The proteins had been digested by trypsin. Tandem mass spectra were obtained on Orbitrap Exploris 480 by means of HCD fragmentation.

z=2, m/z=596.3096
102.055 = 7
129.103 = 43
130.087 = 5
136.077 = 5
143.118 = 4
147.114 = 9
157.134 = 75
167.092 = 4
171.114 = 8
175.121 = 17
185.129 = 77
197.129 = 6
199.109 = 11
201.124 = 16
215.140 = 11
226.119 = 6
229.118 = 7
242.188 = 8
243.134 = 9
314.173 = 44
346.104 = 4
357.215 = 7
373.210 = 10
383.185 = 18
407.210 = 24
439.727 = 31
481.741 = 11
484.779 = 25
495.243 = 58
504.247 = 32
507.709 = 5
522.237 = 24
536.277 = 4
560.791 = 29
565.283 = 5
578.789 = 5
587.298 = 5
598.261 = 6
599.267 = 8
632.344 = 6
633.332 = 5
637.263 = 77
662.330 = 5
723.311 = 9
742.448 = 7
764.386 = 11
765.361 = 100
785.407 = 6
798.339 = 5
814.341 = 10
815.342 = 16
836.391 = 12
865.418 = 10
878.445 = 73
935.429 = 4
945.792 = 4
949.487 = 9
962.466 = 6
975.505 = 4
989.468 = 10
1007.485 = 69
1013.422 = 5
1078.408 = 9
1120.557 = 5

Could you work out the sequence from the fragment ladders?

Precursor (2+) at m/z 596.3096: neutral mass 1190.605 Da.

y series | from C-terminus | start H2O + H+ (19.018):
y1 175.121: +156.103 = R
y3 407.210: +232.089 = a gap that could be M + T
y4 522.237: +115.027 = D
y5 637.263: +115.026 = D
y6 765.361: +128.098 = K
y7 878.445: +113.084 = L/I
y8 1007.485: +129.040 = E
From the last y ion to the whole peptide (MH+): 184.13 = a gap that could be A + L/I

Here is the b series, read from the N-terminus and starting from a proton (1.007):
b2 185.129: +184.122 = a gap that could be A + L/I
b3 314.173: +129.044 = E
b(n) 785.407: +471.234 = unidentified residues
From: last b ion; to: whole peptide (MH+ - H2O); difference: 388.19 = unidentified residues

Combined: {184.122}ELKDD{232.089}R. These steps give only the mass of each gap. Each L may be isoleucine.

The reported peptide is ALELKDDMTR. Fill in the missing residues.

AL accounts for the 184.122 gap (calc. 184.121).
MT accounts for the 232.089 gap (calc. 232.088).
Whole peptide: calculated 1190.597 Da, measured 1190.605.

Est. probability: 0.99
Ion assignments:
102.055 → E immonium
157.134 → a2
175.121 → y1
185.129 → b2
215.140 → internal LE-CO
242.188 → internal LK
243.134 → internal LE
314.173 → b3
357.215 → internal LKD
383.185 → y6++
407.210 → y3
439.727 → y7++
495.243 → y8-H2O++
504.247 → y8++
522.237 → y4
560.791 → y9++
587.298 → p-H2O++
637.263 → y5
765.361 → y6
785.407 → b7
878.445 → y7
1007.485 → y8